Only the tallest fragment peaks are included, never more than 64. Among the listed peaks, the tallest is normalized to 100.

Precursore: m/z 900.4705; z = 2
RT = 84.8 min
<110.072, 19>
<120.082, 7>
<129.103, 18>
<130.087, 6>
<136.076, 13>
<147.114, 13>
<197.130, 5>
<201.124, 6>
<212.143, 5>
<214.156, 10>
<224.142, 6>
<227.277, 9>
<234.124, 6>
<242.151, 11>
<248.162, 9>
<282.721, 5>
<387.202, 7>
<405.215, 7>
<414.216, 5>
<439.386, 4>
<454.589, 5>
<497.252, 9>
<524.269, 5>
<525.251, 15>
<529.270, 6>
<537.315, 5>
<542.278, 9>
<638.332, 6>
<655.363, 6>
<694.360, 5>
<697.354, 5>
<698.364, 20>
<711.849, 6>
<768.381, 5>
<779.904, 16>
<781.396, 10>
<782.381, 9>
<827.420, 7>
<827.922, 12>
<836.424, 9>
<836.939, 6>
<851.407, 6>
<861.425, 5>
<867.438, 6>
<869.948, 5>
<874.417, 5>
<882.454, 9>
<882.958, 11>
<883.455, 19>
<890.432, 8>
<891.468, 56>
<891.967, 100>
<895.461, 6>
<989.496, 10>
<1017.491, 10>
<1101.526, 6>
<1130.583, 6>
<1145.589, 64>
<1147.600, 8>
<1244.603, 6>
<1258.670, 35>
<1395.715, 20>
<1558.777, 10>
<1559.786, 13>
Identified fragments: 147.114 y1, 248.162 y2, 890.432 y8, 989.496 y9, 1145.589 y11, 1258.670 y12, 1395.715 y13, 698.364 y13++, 1558.777 y14, 779.904 y14++, 242.151 b2, 405.215 b3, 542.278 b4, 655.363 b5, 827.420 b15++, 129.103 y1-H2O, 130.087 y1-NH3, 827.922 y15-NH3++, 224.142 b2-H2O, 387.202 b3-H2O, 524.269 b4-H2O, 525.251 b4-NH3, 638.332 b5-NH3, 694.360 b6-H2O, 711.849 b13-NH3++, 768.381 b14-NH3++, 214.156 a2, 891.468 precursor-H2O++, 891.967 precursor-NH3++, 414.216 int. LYH, 110.072 immonium H, 136.076 immonium Y, 1559.786 y14 isotope
First choice: QLYHLGVVEAYSGLTK, carrying a sodium ion in place of a proton (+21.982 Da) at an undetermined site, probability 90%

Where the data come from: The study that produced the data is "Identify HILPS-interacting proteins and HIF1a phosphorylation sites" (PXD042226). Taxon: Homo sapiens. Sample conditions: material: RNA pull-down eluate; treatment: bait: biotinylated sense HILPS RNA. Proteolysis: trypsin. Instrument used: Q Exactive. Fragmentation used: HCD.